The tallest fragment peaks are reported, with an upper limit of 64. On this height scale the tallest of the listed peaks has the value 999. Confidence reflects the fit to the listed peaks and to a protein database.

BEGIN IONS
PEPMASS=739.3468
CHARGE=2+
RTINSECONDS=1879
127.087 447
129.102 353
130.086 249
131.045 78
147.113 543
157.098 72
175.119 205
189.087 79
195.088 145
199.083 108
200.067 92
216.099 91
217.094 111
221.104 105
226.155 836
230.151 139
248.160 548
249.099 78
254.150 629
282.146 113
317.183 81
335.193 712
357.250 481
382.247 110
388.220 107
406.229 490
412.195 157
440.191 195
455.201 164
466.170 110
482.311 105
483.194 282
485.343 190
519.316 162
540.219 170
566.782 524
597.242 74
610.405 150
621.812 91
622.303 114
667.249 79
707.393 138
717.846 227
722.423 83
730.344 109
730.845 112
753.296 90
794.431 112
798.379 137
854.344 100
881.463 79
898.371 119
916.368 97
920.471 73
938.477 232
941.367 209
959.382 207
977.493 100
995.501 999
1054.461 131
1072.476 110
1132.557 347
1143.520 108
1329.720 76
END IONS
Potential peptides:
1) [+43.0058]-SSQHGGSSTSLASTK 0.99
PTMs: carbamylation on the N-terminus; Elemental formula: C57H96N20O26; Error: -1.0 ppm; Cleavages seen: 12 of 14; Protein match: Serine/threonine-protein kinase DCLK1 (DCLK1, O15075); Residues the ladder does not order: S2-Q3, T9-S10
Peak assignments: 995.50: y11 | 335.19: y3 | 248.16: y2 | 147.11: y1 | 566.78: y12(2+) | 406.23: y4 | 129.10: y1-H2O | 1132.56: y12 | 483.19: b4 | 130.09: y1-NH3 | 938.48: y10 | 941.37: b10-H2O | 959.38: b10 | 540.22: b5 | 455.20: a4 | 519.32: y5 | 195.09: int. HG | 230.15: y2-H2O | 707.39: y7 | 1054.46: b11-H2O | 622.30: y13-NH3(2+) | 730.85: p-NH3(2+) | 794.43: y8 | 466.17: b4-NH3 | 1072.48: b11 | 730.34: p-H2O(2+) | 1143.52: b12 | 388.22: y4-H2O | 977.49: y11-H2O | 854.34: b9-H2O | 200.07: b2-H2O | 621.81: y13-H2O(2+) | 216.10: int. SQ | 753.30: b8-H2O | 317.18: y3-H2O | 881.46: y9 | 667.25: b7-NH3 | 189.09: int. ST | 131.05: b1 | 597.24: b6 | 920.47: y10-H2O

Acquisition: The sample under study is from Homo sapiens. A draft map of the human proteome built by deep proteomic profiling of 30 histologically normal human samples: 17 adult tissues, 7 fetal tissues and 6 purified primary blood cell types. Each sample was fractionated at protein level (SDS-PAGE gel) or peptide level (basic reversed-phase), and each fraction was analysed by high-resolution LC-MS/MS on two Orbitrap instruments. The sample: clinical group: histologically normal; time: fetal; material: brain; extract: basic reversed-phase peptide fractionation; method: basic reversed-phase fractionation, LTQ Orbitrap Elite; fraction: 04. The peptides result from digestion with trypsin. Precursor fragmentation: HCD.